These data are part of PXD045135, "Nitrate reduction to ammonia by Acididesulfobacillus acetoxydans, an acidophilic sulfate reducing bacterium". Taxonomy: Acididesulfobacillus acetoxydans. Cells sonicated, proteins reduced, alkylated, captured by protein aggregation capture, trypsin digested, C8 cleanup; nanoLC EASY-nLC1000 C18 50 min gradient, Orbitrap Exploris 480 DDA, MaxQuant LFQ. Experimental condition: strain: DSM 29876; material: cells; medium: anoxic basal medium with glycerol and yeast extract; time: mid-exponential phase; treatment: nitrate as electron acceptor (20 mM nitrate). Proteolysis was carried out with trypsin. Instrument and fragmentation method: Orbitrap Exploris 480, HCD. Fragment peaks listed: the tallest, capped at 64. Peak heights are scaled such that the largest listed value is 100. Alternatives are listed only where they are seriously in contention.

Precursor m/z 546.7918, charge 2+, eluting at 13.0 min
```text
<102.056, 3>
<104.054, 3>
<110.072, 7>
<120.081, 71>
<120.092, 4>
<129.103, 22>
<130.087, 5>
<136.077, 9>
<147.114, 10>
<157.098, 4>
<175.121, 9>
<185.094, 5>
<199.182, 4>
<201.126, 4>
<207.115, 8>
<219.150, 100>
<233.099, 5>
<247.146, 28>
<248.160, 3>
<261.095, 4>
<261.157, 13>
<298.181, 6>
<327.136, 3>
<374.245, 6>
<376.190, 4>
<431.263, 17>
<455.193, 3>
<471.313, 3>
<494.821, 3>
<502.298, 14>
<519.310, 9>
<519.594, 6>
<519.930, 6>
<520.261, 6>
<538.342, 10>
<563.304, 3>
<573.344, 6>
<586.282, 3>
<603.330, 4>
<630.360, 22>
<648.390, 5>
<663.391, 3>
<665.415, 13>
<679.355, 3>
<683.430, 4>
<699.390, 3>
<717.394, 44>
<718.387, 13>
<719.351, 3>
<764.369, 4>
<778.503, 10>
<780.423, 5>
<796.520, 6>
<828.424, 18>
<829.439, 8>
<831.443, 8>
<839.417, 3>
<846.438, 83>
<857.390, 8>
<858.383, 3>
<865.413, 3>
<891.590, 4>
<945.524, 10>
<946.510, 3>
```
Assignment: FVESGAAGLGGK
Match confidence: 99%
Modified residues: none; Molecular formula: C48H77N13O16; Calculated mass: 1091.5611 Da; Mass error: +7.2 ppm; Intensity explained: 65%; Cleavages seen: 9 of 11; From protein: propanoyl-CoA C-acyltransferase (DEACI_1320, A0A8S0XVX5); Protein's organism: Acididesulfobacillus acetoxydans; Neutral mass: 1091.569 Da; Residues the ladder does not order: F1-V2
Interpreted peaks:
m/z 102.056: immonium E
m/z 120.081: immonium F
m/z 129.103: y1-18
m/z 130.087: y1-17
m/z 147.114: y1
m/z 219.150: a2
m/z 247.146: b2
m/z 261.157: y3
m/z 374.245: y4
m/z 376.190: b3
m/z 431.263: y5
m/z 502.298: y6
m/z 573.344: y7
m/z 630.360: y8
m/z 699.390: y9-18
m/z 717.394: y9
m/z 719.351: b8
m/z 828.424: y10-18
m/z 846.438: y10